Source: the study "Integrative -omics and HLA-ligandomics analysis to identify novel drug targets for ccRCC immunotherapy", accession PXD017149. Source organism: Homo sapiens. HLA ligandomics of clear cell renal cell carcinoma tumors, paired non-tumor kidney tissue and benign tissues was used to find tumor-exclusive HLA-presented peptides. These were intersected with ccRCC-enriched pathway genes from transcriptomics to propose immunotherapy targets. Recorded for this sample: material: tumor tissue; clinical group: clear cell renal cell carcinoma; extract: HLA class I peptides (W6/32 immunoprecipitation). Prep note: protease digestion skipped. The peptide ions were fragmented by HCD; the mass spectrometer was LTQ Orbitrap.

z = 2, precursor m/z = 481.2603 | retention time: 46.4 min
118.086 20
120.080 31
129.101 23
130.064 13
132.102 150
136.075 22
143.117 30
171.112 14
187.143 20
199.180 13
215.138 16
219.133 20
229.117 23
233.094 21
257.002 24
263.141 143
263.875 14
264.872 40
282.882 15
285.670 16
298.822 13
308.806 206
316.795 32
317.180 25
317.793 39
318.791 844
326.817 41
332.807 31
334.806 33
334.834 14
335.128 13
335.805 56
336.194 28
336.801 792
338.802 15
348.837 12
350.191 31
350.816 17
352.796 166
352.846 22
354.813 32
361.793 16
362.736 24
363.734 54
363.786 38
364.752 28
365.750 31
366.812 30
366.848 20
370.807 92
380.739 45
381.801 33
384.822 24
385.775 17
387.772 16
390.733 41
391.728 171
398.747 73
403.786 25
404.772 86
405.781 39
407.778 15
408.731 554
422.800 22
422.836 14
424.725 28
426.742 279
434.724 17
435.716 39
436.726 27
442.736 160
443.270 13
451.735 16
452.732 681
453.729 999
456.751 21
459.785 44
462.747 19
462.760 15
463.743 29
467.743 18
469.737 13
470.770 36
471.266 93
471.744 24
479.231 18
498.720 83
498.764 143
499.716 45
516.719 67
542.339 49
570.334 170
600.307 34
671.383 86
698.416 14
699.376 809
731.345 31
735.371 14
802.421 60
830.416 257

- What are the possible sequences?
  GRSAVVEML
Assignment confidence: good
Not ruled out: -

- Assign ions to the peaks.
  132.10 y1, 263.14 y2, 285.67 b6++, 350.19 b7++, 443.27 a5, 471.27 b5, 542.34 a6, 570.33 b6, 671.38 a7, 699.38 b7, 802.42 a8, 830.42 b8

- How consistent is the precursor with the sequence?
  A theoretical m/z of 481.2604 puts the error at -0.2 ppm.

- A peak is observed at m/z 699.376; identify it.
  m/z 699.376 is due to b7, that is, the first 7 residues (GRSAVVE), charge 1+.